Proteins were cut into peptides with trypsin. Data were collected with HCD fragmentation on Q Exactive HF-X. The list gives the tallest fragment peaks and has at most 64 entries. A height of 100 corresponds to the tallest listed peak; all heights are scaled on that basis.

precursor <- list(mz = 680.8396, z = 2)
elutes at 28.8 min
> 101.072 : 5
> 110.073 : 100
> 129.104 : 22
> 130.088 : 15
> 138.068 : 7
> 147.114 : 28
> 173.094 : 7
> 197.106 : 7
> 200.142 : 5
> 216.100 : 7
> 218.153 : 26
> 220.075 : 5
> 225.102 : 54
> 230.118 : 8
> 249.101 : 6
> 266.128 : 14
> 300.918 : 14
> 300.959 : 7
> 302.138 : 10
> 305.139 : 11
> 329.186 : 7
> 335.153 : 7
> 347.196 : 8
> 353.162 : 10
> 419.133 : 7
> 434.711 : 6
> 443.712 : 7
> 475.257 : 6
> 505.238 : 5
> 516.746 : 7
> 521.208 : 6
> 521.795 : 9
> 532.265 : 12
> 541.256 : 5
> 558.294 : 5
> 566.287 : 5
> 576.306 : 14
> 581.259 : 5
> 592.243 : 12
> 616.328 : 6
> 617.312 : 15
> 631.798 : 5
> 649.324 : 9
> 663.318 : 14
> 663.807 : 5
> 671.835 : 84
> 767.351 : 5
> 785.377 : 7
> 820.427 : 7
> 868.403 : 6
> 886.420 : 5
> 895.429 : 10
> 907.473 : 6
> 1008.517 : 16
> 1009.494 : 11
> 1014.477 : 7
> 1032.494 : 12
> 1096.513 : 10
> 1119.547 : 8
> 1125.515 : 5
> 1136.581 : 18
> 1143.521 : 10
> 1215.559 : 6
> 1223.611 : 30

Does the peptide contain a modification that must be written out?
None.

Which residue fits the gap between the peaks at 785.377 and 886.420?
The gap comes to 101.043. The residue that fits is threonine (T), residue mass 101.048.

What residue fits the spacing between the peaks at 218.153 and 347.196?
Observed 129.043, residue mass 129.043, matched to glutamate (E).

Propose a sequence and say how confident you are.
HSQTSMLTQEAK (prob. 0.99)

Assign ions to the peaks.
147.114 = y1, 218.153 = y2, 347.196 = y3, 475.257 = y4, 576.306 = y5, 820.427 = y7, 907.473 = y8, 1008.517 = y9, 1136.581 = y10, 1223.611 = y11, 225.102 = b2, 353.162 = b3, 785.377 = b7, 886.420 = b8, 443.712 = b8 2+, 1014.477 = b9, 1143.521 = b10, 129.104 = y1-H2O, 130.088 = y1-NH3, 200.142 = y2-H2O, 329.186 = y3-H2O, 558.294 = y5-H2O, 1119.547 = y10-NH3, 335.153 = b3-H2O, 767.351 = b7-H2O, 868.403 = b8-H2O, 434.711 = b8-H2O 2+, 1125.515 = b10-H2O, 197.106 = a2, 671.835 = precursor-H2O 2+, 216.100 = internal SQ, 230.118 = internal QT, 101.072 = immonium Q, 110.073 = immonium H

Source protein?
PTS lactose/cellobiose transporter subunit IIA (CKN69_01830, A0A4R9CKQ2, Carnobacterium divergens), residues 55 to 66.

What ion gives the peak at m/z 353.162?
m/z 353.162 is b3: the first 3 residues (HSQ), charge 1+.